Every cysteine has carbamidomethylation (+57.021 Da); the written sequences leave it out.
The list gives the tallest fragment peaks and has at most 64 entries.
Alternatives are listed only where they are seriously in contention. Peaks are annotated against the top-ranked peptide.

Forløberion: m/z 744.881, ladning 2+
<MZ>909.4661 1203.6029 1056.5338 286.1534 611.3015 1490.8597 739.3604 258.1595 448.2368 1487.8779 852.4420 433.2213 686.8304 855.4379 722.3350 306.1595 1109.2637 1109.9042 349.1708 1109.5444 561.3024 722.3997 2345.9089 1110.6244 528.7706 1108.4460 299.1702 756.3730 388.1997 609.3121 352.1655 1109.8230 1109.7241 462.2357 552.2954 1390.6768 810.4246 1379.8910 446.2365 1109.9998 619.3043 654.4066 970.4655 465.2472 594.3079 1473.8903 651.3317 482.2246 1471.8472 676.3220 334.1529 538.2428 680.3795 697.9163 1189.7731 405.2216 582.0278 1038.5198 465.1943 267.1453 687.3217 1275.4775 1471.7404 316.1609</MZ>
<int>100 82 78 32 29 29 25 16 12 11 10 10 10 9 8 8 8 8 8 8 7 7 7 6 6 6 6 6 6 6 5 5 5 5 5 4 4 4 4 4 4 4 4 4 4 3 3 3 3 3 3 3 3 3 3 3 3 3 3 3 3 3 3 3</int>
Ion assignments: 349.1708 y3+ | 448.2368 y4+ | 611.3015 y5+ | 739.3604 y6+ | 852.4420 y7+ | 909.4661 y8+ | 1056.5338 y9+ | 528.7706 y9++ | 1203.6029 y10+ | 286.1534 b2+ | 433.2213 b3+ | 722.3350 y6-NH3+ | 1038.5198 y9-H2O+ | 686.8304 y11-NH3++ | 619.3043 b5-H2O+ | 258.1595 a2+ | 299.1702 int. GLQ | 306.1595 int. WF-CO | 334.1529 int. WF | 352.1655 int. FFG | 446.2365 int. FGLQ | 462.2357 int. GLQY | 465.1943 int. YVDS | 465.2472 int. FFGL | 538.2428 int. WFFG
Plausible peptides: {"VWFFGLQYVDSK": "99%"}
PTMs: none
Bond coverage: 8 of 11
Source protein: Radixin (Rdx, P26043)
Protein positions: 42-53
Protein's organism: Mus musculus
Precursor neutral mass: 1487.747 Da
Termini: one end was not made by the enzyme

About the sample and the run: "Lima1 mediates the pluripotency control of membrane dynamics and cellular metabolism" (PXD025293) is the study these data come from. Sample origin: Mus musculus. Recorded for this sample: treatment: proximity-dependent biotinylation of Lima1 interactors; extract: anti-biotin antibody enrichment of biotinylated peptides. Proteins were cut into peptides with trypsin. The instrument in this experiment was timsTOF Pro. The software merged each recognised isotope cluster into one peak at charge 1.